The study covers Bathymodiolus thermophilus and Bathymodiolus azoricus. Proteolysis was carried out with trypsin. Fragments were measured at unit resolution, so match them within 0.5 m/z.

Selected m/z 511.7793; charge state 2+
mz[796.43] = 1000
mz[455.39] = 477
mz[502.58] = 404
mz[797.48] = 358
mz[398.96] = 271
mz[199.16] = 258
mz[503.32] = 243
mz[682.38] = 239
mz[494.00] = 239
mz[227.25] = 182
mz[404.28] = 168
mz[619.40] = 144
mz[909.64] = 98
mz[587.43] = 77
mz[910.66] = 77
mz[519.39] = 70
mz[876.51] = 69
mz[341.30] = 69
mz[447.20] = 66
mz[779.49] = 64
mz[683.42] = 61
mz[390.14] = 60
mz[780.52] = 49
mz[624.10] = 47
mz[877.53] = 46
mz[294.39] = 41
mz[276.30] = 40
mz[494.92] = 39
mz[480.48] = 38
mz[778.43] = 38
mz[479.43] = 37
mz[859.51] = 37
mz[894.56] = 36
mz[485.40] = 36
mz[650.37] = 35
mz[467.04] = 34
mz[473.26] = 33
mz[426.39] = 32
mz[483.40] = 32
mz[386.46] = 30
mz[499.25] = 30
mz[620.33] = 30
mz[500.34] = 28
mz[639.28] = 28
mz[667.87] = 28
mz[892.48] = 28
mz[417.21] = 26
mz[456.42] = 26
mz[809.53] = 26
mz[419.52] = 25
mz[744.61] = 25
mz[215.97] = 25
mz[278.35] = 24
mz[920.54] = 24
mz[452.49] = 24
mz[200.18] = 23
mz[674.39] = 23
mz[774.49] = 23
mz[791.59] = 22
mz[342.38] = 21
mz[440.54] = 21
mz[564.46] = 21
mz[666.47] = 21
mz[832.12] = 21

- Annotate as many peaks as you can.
  m/z 276.30: y2
m/z 404.28: y3
m/z 519.39: y4
m/z 682.38: y5
m/z 796.43: y6
m/z 398.96: y6++
m/z 909.64: y7
m/z 455.39: y7++
m/z 227.25: b2
m/z 341.30: b3
m/z 619.40: b5
m/z 876.51: b7
m/z 778.43: y6-H2O
m/z 892.48: y7-NH3
m/z 859.51: b7-NH3
m/z 199.16: a2
m/z 502.58: prec-H2O++
m/z 620.33: b5 M+1
m/z 683.42: y5 M+1
m/z 797.48: y6 M+1
m/z 877.53: b7 M+1

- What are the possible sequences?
  ILNYDKEK (99%)

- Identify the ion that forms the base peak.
  The ion y6 accounts for m/z 796.43: the last 6 residues (NYDKEK), charge 1+.